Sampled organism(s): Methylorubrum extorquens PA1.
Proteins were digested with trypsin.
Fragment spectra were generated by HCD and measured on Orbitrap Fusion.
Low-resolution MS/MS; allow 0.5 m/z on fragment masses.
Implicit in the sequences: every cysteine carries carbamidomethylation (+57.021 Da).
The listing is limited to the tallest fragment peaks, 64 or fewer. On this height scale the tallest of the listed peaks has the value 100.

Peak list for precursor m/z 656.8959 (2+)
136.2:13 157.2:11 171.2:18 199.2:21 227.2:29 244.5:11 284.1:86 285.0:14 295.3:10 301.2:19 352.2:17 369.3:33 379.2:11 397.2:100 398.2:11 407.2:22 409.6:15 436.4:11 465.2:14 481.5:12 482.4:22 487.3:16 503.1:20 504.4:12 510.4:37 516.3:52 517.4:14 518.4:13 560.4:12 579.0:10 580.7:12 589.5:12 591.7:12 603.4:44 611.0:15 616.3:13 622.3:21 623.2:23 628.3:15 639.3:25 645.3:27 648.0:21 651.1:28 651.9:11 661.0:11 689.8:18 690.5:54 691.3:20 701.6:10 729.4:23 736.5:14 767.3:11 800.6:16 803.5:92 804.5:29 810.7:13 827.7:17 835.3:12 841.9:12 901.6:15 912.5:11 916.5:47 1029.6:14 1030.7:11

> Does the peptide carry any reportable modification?
No modification to report.

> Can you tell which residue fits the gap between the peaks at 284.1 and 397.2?
They sit 113.1 apart, and that matches leucine or isoleucine (L/I) (residue mass 113.1).

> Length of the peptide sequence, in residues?
It has 14 residues.

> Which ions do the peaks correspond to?
mz,ion
171.2,b2
284.1,b3
369.3,a4
379.2,b4-H2O
397.2,b4
398.2,b4 13C
482.4,a5
510.4,b5
516.3,y6
517.4,y6 13C
603.4,y7
648.0,precursor-H2O++
690.5,y8
691.3,y8 13C
803.5,y9
804.5,y9 13C
916.5,y10
1029.6,y11
1030.7,y11 13C

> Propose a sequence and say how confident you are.
GLILILSSPSGAGK - very strong

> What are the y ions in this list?
y6, y7, y8, y9, y10 and y11.

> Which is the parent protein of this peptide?
Guanylate kinase (gmk, A0A1S1P5K1), residues 16 to 29.